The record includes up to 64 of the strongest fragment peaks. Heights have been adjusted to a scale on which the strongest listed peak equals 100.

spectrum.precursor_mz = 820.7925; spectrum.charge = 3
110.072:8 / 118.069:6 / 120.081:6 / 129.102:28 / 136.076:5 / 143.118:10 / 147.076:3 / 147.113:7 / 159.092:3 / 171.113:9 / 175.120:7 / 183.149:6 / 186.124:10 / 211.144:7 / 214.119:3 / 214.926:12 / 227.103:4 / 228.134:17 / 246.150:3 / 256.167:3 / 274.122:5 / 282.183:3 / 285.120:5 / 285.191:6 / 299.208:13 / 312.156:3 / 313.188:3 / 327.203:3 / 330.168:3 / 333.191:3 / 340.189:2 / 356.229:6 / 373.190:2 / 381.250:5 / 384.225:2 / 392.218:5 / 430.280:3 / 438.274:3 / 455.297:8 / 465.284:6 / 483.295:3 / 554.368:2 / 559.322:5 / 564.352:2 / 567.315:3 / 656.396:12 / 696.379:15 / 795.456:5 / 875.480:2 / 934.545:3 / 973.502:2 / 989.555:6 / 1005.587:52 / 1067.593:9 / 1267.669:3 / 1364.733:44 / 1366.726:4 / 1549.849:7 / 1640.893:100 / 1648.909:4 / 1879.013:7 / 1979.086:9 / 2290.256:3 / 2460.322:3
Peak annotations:
175.120: y1
430.280: y4
559.322: y5
696.379: y6
795.456: y7
1005.587: y9
1267.669: y11
1364.733: y12
1549.849: y14
1648.909: y15
875.480: y16++
1879.013: y17
989.555: y18++
1067.593: y20++
2290.256: y22
171.113: b2
228.134: b3
327.203: b4
384.225: b5
483.295: b6
465.284: b6-H2O
564.352: b7-H2O
143.118: a2
299.208: a4
356.229: a5
455.297: a6
183.149: int PL-CO
186.124: int GK
211.144: int PL
214.119: int GVG
256.167: int VGV
285.191: int VGK
312.156: int VET-H2O
313.188: int GVGV
330.168: int VET
110.072: imm H
120.081: imm F
Sequence: GLGVGVVETVGKPFDPLVHEAIAR - very high, 99%
PTMs: none
Mass error: +0.8 ppm
Cleavages seen: 17 of 23
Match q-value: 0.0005
Protein's organism: Brachypodium distachyon
Precursor neutral mass: 2459.356 Da
Residues whose order the peaks leave open: G1-L2, G11-K12, F14-D15, P16-L17, A21-A23

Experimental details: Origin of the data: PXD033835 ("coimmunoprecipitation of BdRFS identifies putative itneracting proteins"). The specimen is from Brachypodium distachyon. The study looks for proteins that interact with the Brachypodium distachyon Regulator of Stress and Flowering protein (BdRFS) in healthy leaf tissue. An N-terminally His-SUMO-tagged BdRFS, truncated by its first 45 residues to make it soluble, was used as bait for co-immunoprecipitation, and the eluted proteins were identified by LC-MS/MS. The sample: material: leaf; health: healthy; extract: co-immunoprecipitation eluate, in-gel trypsin digest. Protein digestion was performed with trypsin. Spectra were acquired on Q Exactive HF. Fragments with a clear isotope pattern were recalculated as singly charged ions.